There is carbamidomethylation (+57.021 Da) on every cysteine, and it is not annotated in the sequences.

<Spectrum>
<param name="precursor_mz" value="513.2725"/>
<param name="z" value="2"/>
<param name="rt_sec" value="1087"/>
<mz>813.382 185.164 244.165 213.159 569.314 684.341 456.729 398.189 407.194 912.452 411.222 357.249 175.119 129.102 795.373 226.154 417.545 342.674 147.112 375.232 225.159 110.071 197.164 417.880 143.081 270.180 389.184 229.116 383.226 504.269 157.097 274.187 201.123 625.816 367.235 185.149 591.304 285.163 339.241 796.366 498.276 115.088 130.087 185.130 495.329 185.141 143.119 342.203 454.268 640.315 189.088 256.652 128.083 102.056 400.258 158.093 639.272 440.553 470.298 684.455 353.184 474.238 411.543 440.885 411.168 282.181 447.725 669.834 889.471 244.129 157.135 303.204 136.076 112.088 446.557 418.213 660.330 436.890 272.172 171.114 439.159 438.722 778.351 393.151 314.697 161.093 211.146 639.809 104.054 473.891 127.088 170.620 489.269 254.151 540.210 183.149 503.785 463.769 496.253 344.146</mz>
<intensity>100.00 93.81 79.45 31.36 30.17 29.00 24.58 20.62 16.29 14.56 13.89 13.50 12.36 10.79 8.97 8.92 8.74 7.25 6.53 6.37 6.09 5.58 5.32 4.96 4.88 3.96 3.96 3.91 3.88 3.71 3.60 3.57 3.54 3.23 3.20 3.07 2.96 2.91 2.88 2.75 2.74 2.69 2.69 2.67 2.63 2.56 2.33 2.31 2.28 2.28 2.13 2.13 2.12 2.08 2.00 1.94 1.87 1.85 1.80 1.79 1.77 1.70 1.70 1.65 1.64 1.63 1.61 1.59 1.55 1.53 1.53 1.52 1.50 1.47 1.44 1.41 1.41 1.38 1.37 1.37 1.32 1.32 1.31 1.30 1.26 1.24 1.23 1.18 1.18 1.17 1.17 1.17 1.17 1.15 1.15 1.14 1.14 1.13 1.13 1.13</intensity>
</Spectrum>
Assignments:
mz,ion
175.119,y1
274.187,y2
375.232,y3
256.652,y4^2
569.314,y5
285.163,y5^2
684.341,y6
342.674,y6^2
813.382,y7
407.194,y7^2
912.452,y8
456.729,y8^2
213.159,b2
342.203,b3
158.093,y1-NH3
795.373,y7-H2O
398.189,y7-H2O^2
447.725,y8-H2O^2
185.164,a2
504.269,p-H2O^2
201.123,int. TV
229.116,int. VE
344.146,int. VED
439.159,int. EDGH
102.056,imm. E
110.071,imm. H
112.088,imm. R-NH3
Putative peptide: LVEDGHTVR (99%)
Modifications: none; Molecular formula: C43H72N14O15; Calculated mass: 1024.5302 Da; Precursor mass error: +0.3 ppm; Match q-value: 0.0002; Organism: Marchantia polymorpha; Order not shown by the fragments: none

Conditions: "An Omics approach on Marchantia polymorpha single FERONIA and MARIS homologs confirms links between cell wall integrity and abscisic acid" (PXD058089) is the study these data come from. The sample originates from Marchantia polymorpha. Sample details: run type: fraction series; material: thallus with rhizoids; pooled conditions: Tak-1, Tak-2, Mpfer-1, Mpmri-1; extract: strong cation exchange fractionation; fraction: SCX fraction 7. Digestion: trypsin. The instrument was Q Exactive Plus, and the fragmentation method was HCD.